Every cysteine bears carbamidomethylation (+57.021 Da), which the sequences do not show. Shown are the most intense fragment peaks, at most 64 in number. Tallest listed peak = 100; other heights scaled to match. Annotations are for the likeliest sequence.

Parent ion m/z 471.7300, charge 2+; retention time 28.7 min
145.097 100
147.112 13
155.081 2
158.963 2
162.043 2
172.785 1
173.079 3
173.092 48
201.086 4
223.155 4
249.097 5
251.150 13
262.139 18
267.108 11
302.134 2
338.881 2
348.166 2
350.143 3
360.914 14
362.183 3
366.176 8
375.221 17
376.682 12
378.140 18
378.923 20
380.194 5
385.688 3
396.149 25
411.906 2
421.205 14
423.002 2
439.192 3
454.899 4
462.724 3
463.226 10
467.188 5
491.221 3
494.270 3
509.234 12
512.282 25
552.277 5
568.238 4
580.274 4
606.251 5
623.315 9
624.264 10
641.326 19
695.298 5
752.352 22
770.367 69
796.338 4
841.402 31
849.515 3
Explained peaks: 145.097 [a2]; 147.112 [y1]; 155.081 [b2-H2O]; 173.092 [b2]; 201.086 [internal-AE]; 223.155 [internal-HL-CO]; 249.097 [internal-EH-H2O]; 251.150 [internal-HL]; 262.139 [y2]; 267.108 [internal-EH]; 302.134 [b3]; 362.183 [internal-EHL-H2O]; 366.176 [internal-HLD]; 375.221 [y3]; 376.682 [y6-H2O++]; 378.140 [internal-EEH-H2O]; 380.194 [internal-EHL]; 385.688 [y6++]; 396.149 [internal-EEH]; 421.205 [y7++]; 462.724 [precursor-H2O++]; 467.188 [internal-AEEH]; 494.270 [y4-H2O]; 509.234 [internal-EEHL]; 512.282 [y4]; 568.238 [b5]; 623.315 [y5-H2O]; 641.326 [y5]; 752.352 [y6-H2O]; 770.367 [y6]; 796.338 [b7]; 841.402 [y7]
Candidate sequences:
1) TAEEHLDK [near certain]
PTMs: none | Chemical formula: C39H63N11O16 | Mass error: +0.0 ppm | Explained intensity: 84% | Bond coverage: 7 of 7 | From protein: Biopterin-dependent aromatic amino acid hydroxylase family profile domain-containing protein (Bd3537, Q6MHK4) | Position in protein: 183-190 | Precursor neutral mass: 941.445 Da | Stretches of unproven order: none

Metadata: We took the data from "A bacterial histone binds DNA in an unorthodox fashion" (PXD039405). Sample conditions: organism: Bdellovibrio bacteriovorus; material: cells; extract: whole cell extract; method: Q Exactive, HCD, 120 min gradient. Enzymatic digestion was performed using trypsin. Note that fragmentation was by HCD.